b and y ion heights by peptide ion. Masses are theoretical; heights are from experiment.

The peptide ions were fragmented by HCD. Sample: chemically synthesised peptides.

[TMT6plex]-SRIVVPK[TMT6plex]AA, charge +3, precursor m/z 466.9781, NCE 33
161.092 4 = y2
237.155 20 = b2^2+
293.697 2 = b3^2+
308.205 20 = y4^2+
343.232 17 = b4^2+
357.739 3 = y5^2+
392.766 24 = b5^2+
441.292 3 = b6^2+
473.303 2 = b2
518.350 10 = y3
541.866 8 = y8^2+
586.387 4 = b3
615.403 100 = y4
619.921 3 = b7^2+
685.456 5 = b4
714.471 11 = y5
784.524 10 = b5
813.540 3 = y6
926.624 4 = y7

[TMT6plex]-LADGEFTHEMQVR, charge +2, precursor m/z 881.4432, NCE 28
175.119 20 = y1
274.187 2 = y2
343.254 33 = b1
402.246 4 = y3
414.291 16 = b2
529.318 100 = b3
533.286 25 = y4
550.782 4 = b8^2+
586.340 5 = b4
615.304 11 = b9^2+
662.329 4 = y5
680.824 7 = b10^2+
710.320 5 = y12^2+
715.382 13 = b5
744.853 20 = b11^2+
794.387 16 = b12^2+
799.388 10 = y6
862.451 6 = b6
900.436 9 = y7
963.498 8 = b7
1047.504 14 = y8
1100.557 5 = b8
1176.547 3 = y9
1229.600 11 = b9
1233.568 70 = y10
1348.595 14 = y11
1360.641 3 = b10
1419.632 20 = y12
1488.699 4 = b11
1587.767 4 = b12

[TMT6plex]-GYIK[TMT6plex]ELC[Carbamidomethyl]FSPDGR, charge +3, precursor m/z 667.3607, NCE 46
175.119 19 = y1
232.140 100 = y2
287.192 18 = b1
347.167 3 = y3
444.220 6 = y4
450.255 29 = b2
460.802 8 = b4^2+
525.323 20 = b5^2+
531.252 5 = y5
563.339 13 = b3
581.865 6 = b6^2+
661.881 5 = b7^2+
678.321 4 = y6
838.351 2 = y7
951.435 3 = y8
1049.640 2 = b5
1080.478 2 = y9

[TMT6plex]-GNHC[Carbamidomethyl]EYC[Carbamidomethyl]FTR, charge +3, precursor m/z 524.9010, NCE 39
175.119 45 = y1
269.650 30 = b3^2+
276.167 9 = y2
287.192 12 = b1
349.666 21 = b4^2+
401.235 100 = b2
414.187 29 = b5^2+
423.235 17 = y3
495.719 9 = b6^2+
538.294 52 = b3
583.266 38 = y4
746.329 54 = y5
827.367 3 = b5
875.372 42 = y6
1035.402 22 = y7

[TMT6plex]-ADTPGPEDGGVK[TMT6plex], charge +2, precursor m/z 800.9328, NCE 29
301.207 15 = b1
376.276 24 = y1
416.234 100 = b2
417.232 6 = y6^2+
475.344 2 = y2
517.282 64 = b3
532.366 7 = y3
542.795 16 = y9^2+
589.387 90 = y4
593.319 3 = y10^2+
671.356 8 = b5
704.414 9 = y5
768.409 2 = b6
897.452 8 = b7
930.509 9 = y7
987.531 17 = y8
1012.478 69 = b8
1084.584 70 = y9
1185.631 55 = y10
1225.590 10 = b11
1300.658 10 = y11

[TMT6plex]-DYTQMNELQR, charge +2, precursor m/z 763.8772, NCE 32
175.119 100 = y1
303.178 12 = y2
345.197 100 = b1
416.262 50 = y3
508.260 38 = b2
609.308 38 = b3
659.347 25 = y5
737.367 75 = b4
790.388 25 = y6
868.407 50 = b5
918.446 25 = y7
982.450 38 = b6
1019.494 50 = y8
1111.493 88 = b7
1182.557 88 = y9
1224.577 38 = b8
1352.635 38 = b9

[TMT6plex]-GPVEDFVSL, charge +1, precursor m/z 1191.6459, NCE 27
287.192 9 = b1
384.244 2 = b2
483.313 20 = b3
612.355 32 = b4
727.382 100 = b5
874.451 54 = b6
905.461 7 = y8
973.519 94 = b7
1060.551 34 = b8

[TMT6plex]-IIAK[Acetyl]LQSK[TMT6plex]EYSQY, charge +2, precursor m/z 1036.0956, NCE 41
182.081 1 = y1
343.254 100 = b1
456.338 50 = b2
527.375 37 = b3
691.960 4 = b8^2+
697.481 34 = b4
756.482 4 = b9^2+
810.565 13 = b5
838.013 1 = b10^2+
881.529 1 = b11^2+
938.624 7 = b6
1025.656 3 = b7
1046.536 2 = y6
1133.568 4 = y7
1261.626 2 = y8
1374.710 2 = y9

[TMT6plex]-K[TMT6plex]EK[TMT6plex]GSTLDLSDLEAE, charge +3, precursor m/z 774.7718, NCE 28
148.060 41 = y1
219.098 68 = y2
348.140 9 = y3
716.461 14 = b7^2+
773.974 50 = b8^2+
830.516 18 = b9^2+
874.032 18 = b10^2+
931.546 100 = b11^2+
988.088 50 = b12^2+
1052.609 82 = b13^2+
1088.127 9 = b14^2+

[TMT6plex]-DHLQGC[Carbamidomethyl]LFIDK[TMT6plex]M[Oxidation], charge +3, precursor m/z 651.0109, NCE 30
166.053 5 = y1
241.632 3 = b2^2+
262.159 2 = y2^2+
298.174 3 = b3^2+
319.673 1 = y3^2+
345.197 8 = b1
362.203 36 = b4^2+
376.215 6 = y4^2+
390.714 30 = b5^2+
449.749 5 = y5^2+
470.729 100 = b6^2+
482.256 41 = b2
506.291 2 = y6^2+
523.311 22 = y2
527.271 57 = b7^2+
595.340 24 = b3
600.805 19 = b8^2+
638.338 47 = y3
657.347 3 = b9^2+
714.861 3 = b10^2+
723.399 10 = b4
751.422 26 = y4
780.420 9 = b5
898.491 19 = y5
940.451 7 = b6
1011.575 4 = y6
1053.535 5 = b7
1200.603 3 = b8
1228.627 2 = y8

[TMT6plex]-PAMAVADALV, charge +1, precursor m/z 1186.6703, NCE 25
398.260 14 = b2
529.301 17 = b3
600.338 31 = b4
699.406 57 = b5
770.443 36 = b6
885.470 78 = b7
956.507 69 = b8
1069.591 100 = b9

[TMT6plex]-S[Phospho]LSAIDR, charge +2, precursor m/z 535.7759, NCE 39
175.119 100 = y1
290.146 6 = y2
397.169 9 = b1
403.230 4 = y3
474.267 6 = y4
561.299 11 = y5
597.285 1 = b3
668.322 4 = b4
674.383 9 = y6
781.406 2 = b5
896.433 3 = b6